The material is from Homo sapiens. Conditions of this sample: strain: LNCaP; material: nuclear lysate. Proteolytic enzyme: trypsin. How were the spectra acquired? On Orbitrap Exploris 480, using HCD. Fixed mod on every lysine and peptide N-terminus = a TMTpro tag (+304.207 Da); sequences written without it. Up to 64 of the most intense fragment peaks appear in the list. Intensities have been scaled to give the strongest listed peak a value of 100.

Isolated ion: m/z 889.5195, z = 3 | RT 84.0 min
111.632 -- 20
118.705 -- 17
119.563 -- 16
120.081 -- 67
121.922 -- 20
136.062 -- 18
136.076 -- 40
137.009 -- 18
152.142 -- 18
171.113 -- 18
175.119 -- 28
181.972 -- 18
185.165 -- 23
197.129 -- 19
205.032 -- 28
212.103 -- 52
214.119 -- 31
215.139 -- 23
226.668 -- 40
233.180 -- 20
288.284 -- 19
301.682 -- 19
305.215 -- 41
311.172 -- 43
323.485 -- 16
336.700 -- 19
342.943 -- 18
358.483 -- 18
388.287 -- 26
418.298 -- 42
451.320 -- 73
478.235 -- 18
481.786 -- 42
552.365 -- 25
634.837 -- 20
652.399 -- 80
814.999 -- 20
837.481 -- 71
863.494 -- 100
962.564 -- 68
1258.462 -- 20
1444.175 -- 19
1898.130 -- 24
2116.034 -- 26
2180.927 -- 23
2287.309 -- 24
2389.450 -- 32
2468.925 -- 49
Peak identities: 863.494 [b5], 652.399 [b3], 451.320 [y1], 837.481 [y5], 962.564 [b6], 120.081 [imm. F], 311.172 [internal PNV], 418.298 [b1], 305.215 [intact tag], 552.365 [y2]
Best match: IFSPNVVNLTLVDLPGMTK
Confidence in the match: 90%
Next best: none
Chemical formula: C110[13C]14H206N24[15N]4O33S; Calculated monoisotopic mass: 2665.5374 Da; Source protein: Dynamin-1-like protein (DNM1L, O00429); Protein positions: 134-152; Order taken from the database: F2-S3, P4-N5, V7-L14, P15-M17